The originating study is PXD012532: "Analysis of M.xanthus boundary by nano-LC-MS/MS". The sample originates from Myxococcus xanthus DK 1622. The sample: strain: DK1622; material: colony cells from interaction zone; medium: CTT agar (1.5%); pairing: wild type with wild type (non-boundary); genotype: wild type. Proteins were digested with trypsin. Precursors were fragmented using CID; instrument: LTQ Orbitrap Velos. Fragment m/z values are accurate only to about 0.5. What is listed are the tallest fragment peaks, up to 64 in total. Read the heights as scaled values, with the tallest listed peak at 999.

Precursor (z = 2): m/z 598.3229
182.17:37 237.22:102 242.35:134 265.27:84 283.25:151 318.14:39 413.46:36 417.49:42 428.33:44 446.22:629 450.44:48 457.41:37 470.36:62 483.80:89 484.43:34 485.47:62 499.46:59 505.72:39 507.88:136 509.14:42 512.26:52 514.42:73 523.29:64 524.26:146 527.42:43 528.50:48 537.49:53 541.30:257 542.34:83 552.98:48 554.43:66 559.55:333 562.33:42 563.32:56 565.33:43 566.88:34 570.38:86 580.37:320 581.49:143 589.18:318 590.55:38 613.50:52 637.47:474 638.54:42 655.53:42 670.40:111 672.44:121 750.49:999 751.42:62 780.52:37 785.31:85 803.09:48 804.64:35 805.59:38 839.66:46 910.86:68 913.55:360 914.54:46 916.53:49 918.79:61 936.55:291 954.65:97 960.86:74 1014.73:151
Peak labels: 182.17 y(1), 242.35 b(2), 265.27 y(2)-H2O, 283.25 y(2), 428.33 y(3)-H2O, 446.22 y(3), 524.26 b(5), 541.30 y(4)-H2O, 542.34 y(4)-H2O 13C, 559.55 y(4), 589.18 prec-H2O++, 637.47 b(6), 638.54 b(6) 13C, 672.44 y(5), 750.49 b(7), 751.42 b(7) 13C, 839.66 y(7)-H2O, 913.55 b(8), 914.54 b(8) 13C, 936.55 y(8)-H2O, 954.65 y(8), 1014.73 b(9)
Potential peptides:
- IQPGQIIYTY - secure
Mods: none
Error: +2.3 ppm
Matched intensity: 64%
Bond coverage: 6 of 9
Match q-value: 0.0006
Source protein: Alanine dehydrogenase (ald, Q1D4V2)
Position in protein: 85-94
Stretches of unproven order: I1-Q2, P3-Q5